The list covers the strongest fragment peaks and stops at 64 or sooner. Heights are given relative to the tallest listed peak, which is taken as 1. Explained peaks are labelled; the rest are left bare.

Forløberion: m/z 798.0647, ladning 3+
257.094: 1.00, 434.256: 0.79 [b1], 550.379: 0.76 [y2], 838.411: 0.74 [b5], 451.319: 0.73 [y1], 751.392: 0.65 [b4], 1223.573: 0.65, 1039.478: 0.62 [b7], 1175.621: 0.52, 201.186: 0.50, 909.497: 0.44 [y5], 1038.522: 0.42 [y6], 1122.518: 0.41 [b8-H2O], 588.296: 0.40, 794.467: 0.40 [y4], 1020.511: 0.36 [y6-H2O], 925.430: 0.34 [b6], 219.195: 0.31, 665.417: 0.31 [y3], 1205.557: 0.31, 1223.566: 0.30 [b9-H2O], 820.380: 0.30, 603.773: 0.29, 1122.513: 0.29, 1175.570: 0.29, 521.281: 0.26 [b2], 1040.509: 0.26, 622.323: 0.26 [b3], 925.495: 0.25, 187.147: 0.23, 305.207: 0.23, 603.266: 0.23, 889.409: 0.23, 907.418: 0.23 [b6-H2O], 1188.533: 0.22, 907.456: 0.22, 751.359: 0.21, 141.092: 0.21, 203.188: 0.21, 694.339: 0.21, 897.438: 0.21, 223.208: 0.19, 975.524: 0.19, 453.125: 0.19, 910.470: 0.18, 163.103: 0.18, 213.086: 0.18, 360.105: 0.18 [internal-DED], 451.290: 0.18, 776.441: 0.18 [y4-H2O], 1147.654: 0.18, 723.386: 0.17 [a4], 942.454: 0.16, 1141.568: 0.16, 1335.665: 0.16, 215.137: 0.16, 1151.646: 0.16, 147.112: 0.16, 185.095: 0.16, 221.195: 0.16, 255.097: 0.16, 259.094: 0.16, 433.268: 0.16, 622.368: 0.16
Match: [iTRAQ8plex]-ESTESSNTTIEDEDVK[iTRAQ8plex] (0.99)
Mods: an iTRAQ 8-plex tag on the N-terminus and an iTRAQ 8-plex tag on K16; Theoretical neutral mass: 2391.1750 Da; Precursor error: -1.2 ppm; Backbone bonds with an ion: 13 of 15; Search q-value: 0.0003

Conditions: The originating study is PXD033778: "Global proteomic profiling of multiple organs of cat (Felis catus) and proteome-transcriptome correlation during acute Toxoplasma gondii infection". The sample was sourced from Felis catus. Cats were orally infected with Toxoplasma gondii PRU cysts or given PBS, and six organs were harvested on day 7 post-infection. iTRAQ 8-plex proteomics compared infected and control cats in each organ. Sample conditions: time: 7 days post-infection. Protein cleavage by trypsin. Instrument used: TripleTOF 5600.